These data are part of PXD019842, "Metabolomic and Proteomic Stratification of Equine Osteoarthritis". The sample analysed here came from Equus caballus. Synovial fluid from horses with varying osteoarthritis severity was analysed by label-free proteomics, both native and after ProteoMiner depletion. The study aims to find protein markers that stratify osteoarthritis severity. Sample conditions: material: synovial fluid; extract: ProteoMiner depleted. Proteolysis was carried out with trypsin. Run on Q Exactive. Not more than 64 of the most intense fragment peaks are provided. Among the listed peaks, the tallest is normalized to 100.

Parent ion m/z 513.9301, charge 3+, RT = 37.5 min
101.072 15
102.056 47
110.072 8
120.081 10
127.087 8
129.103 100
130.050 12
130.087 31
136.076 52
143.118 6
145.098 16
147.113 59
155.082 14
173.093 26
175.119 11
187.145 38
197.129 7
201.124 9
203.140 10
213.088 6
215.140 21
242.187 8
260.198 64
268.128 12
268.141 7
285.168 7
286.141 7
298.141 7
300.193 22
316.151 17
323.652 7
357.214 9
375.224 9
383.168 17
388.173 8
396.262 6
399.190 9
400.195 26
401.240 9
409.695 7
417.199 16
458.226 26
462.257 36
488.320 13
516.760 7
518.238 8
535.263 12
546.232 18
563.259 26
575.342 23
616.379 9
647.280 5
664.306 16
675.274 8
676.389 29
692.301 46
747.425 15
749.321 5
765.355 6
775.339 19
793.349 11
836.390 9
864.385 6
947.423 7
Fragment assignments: y1 +K (147.113); y2 +I (260.198); y3 +D (375.224); y4 +S (462.257); y5 +L (575.342); y6 +T (676.389); y7 +A (747.425); b2 +QR (285.168); b3 +D (400.195); b4 +Y (563.259); b5 +E (692.301); b6 +T (793.349); b7 +A (864.385); y1-H2O (129.103); y1-NH3 (130.087); y2-H2O (242.187); y3-H2O (357.214); b2-NH3 (268.141); b3-NH3 (383.168); b4-NH3 (546.232); b5-NH3 (675.274); b6-H2O (775.339); b6-H2O²⁺ (388.173); b8-H2O (947.423); a1 (101.072); a4 (535.263); a5 (664.306); a6 (765.355); a7 (836.390); internal TA-CO (145.098); internal TA-H2O (155.082); internal TA (173.093); internal TL-CO (187.145); internal TL-H2O (197.129); internal LS (201.124); internal TL (215.140); internal LSD-H2O (298.141); internal LSD (316.151); internal TLSD (417.199); imm E (102.056); imm Y (136.076)
Best hit: QRDYETATLSDIK
Conf.: 0.99
Also possible: none close
Modifications: none | Elemental formula: C65H106N18O25 | Precursor error: +7.0 ppm | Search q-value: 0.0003 | Protein: F-actin cross-linking protein (ACTN4, A0A3Q2GVL2) | Protein positions: 438-450 | Species: Equus caballus | Observed mass: 1538.768 Da | Order not shown by the fragments: Q1-R2